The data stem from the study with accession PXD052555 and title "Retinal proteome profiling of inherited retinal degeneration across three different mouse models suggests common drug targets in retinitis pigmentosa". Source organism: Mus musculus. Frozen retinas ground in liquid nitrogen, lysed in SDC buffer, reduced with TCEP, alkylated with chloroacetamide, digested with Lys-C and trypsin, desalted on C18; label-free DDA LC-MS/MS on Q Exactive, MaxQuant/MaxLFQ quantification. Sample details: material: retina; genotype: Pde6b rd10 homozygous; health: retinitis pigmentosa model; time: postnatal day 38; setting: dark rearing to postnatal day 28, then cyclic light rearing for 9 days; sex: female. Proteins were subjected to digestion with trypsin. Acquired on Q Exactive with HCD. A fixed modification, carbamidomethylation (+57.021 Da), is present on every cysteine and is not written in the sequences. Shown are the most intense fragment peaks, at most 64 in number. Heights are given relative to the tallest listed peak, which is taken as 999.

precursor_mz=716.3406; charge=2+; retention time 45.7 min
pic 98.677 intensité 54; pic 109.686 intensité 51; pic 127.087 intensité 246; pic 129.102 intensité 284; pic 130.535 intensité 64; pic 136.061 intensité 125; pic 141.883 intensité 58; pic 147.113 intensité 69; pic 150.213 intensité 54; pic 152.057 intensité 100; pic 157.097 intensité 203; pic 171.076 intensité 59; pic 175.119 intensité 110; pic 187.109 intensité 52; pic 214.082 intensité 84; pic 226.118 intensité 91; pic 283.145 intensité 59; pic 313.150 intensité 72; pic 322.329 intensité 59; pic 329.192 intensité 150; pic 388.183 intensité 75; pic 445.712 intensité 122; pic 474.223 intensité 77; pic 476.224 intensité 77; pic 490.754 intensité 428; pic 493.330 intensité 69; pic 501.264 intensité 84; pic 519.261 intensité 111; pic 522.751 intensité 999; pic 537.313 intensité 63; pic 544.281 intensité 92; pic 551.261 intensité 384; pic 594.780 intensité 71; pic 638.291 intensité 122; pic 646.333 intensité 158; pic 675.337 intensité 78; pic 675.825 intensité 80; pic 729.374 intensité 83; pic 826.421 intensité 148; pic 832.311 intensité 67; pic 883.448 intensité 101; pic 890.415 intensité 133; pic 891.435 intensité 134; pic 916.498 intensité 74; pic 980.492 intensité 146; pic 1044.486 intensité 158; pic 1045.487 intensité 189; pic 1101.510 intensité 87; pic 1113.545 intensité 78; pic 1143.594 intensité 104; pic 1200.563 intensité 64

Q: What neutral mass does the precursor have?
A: 1430.667 Da, which is the difference m/z − 1.00728 multiplied by 2.

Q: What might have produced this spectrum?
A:
1. GVSSGPGPM(ox)GLM(ox)GPR (99%)

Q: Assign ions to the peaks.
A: [(175.119, "y1"), (329.192, "y3"), (476.224, "y4"), (646.333, "y6"), (890.415, "y8"), (445.712, "y8²⁺"), (474.223, "y9²⁺"), (1044.486, "y10"), (522.751, "y10²⁺"), (1101.510, "y11"), (551.261, "y11²⁺"), (594.780, "y12²⁺"), (638.291, "y13²⁺"), (157.097, "b2"), (388.183, "b5"), (729.374, "y7-CH4SO"), (826.421, "y8-CH4SO"), (883.448, "y9-CH4SO"), (980.492, "y10-CH4SO"), (490.754, "y10-CH4SO²⁺"), (519.261, "y11-CH4SO²⁺"), (226.118, "b3-H2O"), (313.150, "b4-H2O"), (129.102, "a2"), (187.109, "internal-VS"), (1045.487, "y10+i")]

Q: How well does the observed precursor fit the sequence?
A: +1.4 ppm, based on a calculated m/z of 716.3396.

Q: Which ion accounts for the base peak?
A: At m/z 522.751: y10²⁺, corresponding to the last 10 residues (PGPMGLMGPR), charge 2+.

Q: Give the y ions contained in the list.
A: y1, y3, y4, y6, y8, y9, y10, y11, y12 and y13.

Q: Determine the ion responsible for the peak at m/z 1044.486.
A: Peak m/z 1044.486 -> y10: the last 10 residues (PGPMGLMGPR), charge 1+.